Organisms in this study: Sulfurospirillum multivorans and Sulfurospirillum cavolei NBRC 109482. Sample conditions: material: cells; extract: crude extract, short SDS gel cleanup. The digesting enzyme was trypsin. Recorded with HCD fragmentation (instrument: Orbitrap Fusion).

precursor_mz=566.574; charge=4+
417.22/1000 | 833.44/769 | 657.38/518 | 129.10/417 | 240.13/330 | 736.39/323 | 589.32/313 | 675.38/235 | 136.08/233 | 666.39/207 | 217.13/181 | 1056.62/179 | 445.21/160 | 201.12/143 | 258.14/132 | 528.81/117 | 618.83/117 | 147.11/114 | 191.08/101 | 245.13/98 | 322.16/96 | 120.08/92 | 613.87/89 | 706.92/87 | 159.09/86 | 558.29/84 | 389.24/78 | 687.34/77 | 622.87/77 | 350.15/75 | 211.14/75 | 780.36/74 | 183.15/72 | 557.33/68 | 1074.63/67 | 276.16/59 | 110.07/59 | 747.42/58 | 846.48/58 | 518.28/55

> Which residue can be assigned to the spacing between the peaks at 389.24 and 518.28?
The match is glutamate (E): gap 129.04, residue mass 129.04.

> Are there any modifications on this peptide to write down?
The answer is no.

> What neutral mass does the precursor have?
It is 2262.267 Da, since (m/z − 1.00728) × 4 gives that value.

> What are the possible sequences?
1) KEPIVVLHAGSLSVPFAEIEK	secure, 98%

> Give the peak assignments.
147.11 (y1); 276.16 (y2); 389.24 (y3); 518.28 (y4); 589.32 (y5); 736.39 (y6); 833.44 (y7); 417.22 (y7++); 258.14 (b2); 622.87 (b12++); 666.39 (b13++); 129.10 (y1-H2O); 240.13 (b2-H2O); 557.33 (b11-H2O++); 613.87 (b12-H2O++); 657.38 (b13-H2O++); 706.92 (b14-H2O++); 183.15 (int(PI-CO)); 201.12 (int(SL)); 211.14 (int(PI)); 217.13 (int(PF-CO)); 245.13 (int(PF)); 445.21 (int(PFAE)); 558.29 (int(PFAEI)); 687.34 (int(PFAEIE)); 110.07 (Imm-H); 120.08 (Imm-F)